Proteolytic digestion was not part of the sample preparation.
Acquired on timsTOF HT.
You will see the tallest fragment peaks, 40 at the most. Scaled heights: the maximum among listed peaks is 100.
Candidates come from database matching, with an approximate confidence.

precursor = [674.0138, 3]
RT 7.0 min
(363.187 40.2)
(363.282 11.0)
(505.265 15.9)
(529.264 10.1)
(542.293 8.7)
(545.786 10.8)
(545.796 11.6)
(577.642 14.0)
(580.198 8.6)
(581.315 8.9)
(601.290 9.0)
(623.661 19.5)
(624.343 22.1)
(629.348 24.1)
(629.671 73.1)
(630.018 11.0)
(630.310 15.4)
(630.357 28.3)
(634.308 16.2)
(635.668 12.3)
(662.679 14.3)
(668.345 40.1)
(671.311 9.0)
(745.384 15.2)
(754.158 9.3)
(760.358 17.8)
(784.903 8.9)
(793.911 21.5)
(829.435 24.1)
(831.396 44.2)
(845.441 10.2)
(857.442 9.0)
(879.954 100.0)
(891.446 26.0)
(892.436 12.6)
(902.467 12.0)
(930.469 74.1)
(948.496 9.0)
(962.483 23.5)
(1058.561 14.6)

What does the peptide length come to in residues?
A total of 20 residues.

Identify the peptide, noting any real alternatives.
- SARESASAAVKAKEEAATKD	99%

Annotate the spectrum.
363.187: y3 | 505.265: y5 | 545.786: y10^2 | 629.348: b13^2 | 634.308: y6 | 668.345: precursor-NH3^3 | 671.311: b7-H2O | 745.384: y15^2 | 760.358: b8 | 784.903: b16-H2O^2 | 793.911: b16^2 | 829.435: b17^2 | 831.396: b9 | 879.954: b18^2 | 891.446: y8 | 902.467: a10 | 930.469: b10 | 962.483: y9 | 1058.561: b11

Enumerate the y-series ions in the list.
y3, y5, y6, y8, y9, y10 and y15.

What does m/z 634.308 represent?
m/z 634.308 = y6; the last 6 residues (EAATKD), charge 1+.

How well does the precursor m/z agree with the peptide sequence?
The error is -1.8 ppm relative to the theoretical m/z of 674.0150.